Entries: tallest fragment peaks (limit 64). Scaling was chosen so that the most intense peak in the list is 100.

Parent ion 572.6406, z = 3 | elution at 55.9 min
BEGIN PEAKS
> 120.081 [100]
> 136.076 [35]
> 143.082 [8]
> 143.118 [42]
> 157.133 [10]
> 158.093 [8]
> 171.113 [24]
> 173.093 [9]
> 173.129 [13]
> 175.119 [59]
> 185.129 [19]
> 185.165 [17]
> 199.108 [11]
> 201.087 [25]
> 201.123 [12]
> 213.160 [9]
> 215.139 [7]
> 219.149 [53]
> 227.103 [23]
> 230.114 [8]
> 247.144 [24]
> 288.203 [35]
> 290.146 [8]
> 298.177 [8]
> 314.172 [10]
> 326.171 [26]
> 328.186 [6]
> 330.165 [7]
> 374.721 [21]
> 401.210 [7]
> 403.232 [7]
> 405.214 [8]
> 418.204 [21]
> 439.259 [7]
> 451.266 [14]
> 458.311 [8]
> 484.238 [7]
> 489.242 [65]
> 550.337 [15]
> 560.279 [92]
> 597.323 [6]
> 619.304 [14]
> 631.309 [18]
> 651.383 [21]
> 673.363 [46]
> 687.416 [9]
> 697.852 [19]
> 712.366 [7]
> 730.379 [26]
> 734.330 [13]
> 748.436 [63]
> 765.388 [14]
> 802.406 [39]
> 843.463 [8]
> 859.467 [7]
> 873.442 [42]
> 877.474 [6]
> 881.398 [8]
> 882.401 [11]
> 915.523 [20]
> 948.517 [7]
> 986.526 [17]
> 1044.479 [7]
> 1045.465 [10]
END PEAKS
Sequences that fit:
#1 FVASPEVLAELAAQDR (confidence 0.90)
Mods: none
Elemental formula: C76H122N20O25
Explained intensity: 66%
Cleavages seen: 12 of 15
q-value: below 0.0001
Protein match: Phosphoribosylformylglycinamidine synthase subunit PurQ (purQ, Q0RB41)
Location: 155-170
Taxon: Frankia alni
Order not shown by the fragments: F1-V2, A3-S4, P5-E6
Ion assignments: 175.12 -> y_1+, 290.15 -> y_2+, 418.20 -> y_3+, 489.24 -> y_4+, 560.28 -> y_5+, 673.36 -> y_6+, 802.41 -> y_7+, 873.44 -> y_8+, 986.53 -> y_9+, 247.14 -> b_2+, 405.21 -> b_4+, 631.31 -> b_6+, 730.38 -> b_7+, 843.46 -> b_8+, 158.09 -> y_1-NH3+, 712.37 -> b_7-H2O+, 219.15 -> a_2+, 143.08 -> AA internal, 143.12 -> VA-CO internal, 157.13 -> LA-CO internal, 171.11 -> VA internal, 173.09 -> AE-CO internal, 185.13 -> LA internal, 185.17 -> VL-CO internal, 199.11 -> PE-CO internal, 201.09 -> AE internal, 213.16 -> VL internal, 227.10 -> PE internal, 314.17 -> LAE internal, 326.17 -> PEV internal, 439.26 -> PEVL internal, 120.08 -> immonium F

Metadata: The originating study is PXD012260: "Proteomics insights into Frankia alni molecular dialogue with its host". Taxonomy: Frankia alni ACN14a. Recorded for this sample: strain: ACN14a. Protease used: trypsin. For these measurements the instrument was Q Exactive.